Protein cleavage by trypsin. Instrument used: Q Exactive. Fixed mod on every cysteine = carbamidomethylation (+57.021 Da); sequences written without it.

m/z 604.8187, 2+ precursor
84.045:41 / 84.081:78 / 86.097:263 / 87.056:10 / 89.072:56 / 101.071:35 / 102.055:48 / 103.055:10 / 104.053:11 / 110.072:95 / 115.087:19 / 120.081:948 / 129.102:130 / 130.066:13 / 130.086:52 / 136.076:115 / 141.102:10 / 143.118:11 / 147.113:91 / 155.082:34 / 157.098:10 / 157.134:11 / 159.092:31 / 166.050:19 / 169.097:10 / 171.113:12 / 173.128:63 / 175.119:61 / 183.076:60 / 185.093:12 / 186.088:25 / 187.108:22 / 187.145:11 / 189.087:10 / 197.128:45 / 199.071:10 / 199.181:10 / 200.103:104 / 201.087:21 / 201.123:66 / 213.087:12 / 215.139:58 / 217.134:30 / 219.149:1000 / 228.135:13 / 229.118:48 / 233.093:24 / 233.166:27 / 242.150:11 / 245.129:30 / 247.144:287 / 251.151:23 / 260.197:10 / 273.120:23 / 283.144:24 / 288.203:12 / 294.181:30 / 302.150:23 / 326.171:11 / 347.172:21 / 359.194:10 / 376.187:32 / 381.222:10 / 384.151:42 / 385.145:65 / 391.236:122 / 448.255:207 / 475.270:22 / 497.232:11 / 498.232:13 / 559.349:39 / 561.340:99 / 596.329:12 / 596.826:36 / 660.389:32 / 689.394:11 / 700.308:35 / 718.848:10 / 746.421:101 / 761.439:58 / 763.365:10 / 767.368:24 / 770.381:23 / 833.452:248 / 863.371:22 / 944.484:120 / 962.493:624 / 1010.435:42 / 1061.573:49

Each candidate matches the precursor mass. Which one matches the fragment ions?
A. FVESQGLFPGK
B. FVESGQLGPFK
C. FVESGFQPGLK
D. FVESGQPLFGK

Choose B, FVESGQLGPFK. Matched ions (b and y): 9 for A, 12 for B, 9 for C and 9 for D.

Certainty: 0.99
Fragment ions:
imm E-H2O: 84.045
imm K-NH3: 84.081
imm L/I: 86.097
imm Q: 101.071
imm E: 102.055
imm F: 120.081
y1-H2O: 129.102
y1-NH3: 130.086
LG-CO internal: 143.118
y1: 147.113
GP internal: 155.082
LG internal: 171.113
GQ internal: 186.088
VE-CO internal: 201.123
PF-CO internal: 217.134
a2: 219.149
VE internal: 229.118
QL internal: 242.150
PF internal: 245.129
b2: 247.144
SGQ internal: 273.120
y2: 294.181
GPF internal: 302.150
b3: 376.187
y3: 391.236
y4: 448.255
y5: 561.340
y6: 689.394
y7: 746.421
y8: 833.452
y9-H2O: 944.484
y9: 962.493
y10: 1061.573